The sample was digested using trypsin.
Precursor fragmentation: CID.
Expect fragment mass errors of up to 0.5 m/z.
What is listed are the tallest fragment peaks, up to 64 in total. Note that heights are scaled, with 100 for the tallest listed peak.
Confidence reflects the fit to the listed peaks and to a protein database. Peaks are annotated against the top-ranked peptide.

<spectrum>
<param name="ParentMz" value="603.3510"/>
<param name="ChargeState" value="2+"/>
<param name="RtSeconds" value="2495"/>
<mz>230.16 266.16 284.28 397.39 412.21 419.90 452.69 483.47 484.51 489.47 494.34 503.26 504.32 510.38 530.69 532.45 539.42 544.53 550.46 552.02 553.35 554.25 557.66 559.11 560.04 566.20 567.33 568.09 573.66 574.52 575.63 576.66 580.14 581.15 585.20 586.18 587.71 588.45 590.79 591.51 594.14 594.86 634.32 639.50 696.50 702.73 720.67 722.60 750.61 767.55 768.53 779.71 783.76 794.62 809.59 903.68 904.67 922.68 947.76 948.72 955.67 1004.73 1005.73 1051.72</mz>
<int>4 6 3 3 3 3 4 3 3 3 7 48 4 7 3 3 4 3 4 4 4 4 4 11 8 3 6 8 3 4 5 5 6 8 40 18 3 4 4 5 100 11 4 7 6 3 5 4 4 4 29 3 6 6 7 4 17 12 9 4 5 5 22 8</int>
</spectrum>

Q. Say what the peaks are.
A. 397.39 = y3+, 503.26 = y8++, 510.38 = y4+, 539.42 = a5+, 550.46 = b5-NH3+, 594.14 = p-H2O++, 639.50 = y5+, 696.50 = b6+, 750.61 = y6-H2O+, 768.53 = y6+, 809.59 = b7+, 904.67 = y7+, 922.68 = b8+, 1005.73 = y8+, 1051.72 = b9+

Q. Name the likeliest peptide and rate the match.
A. SLTK(+8.01)EELIEK(+8.01) (very high, 99%)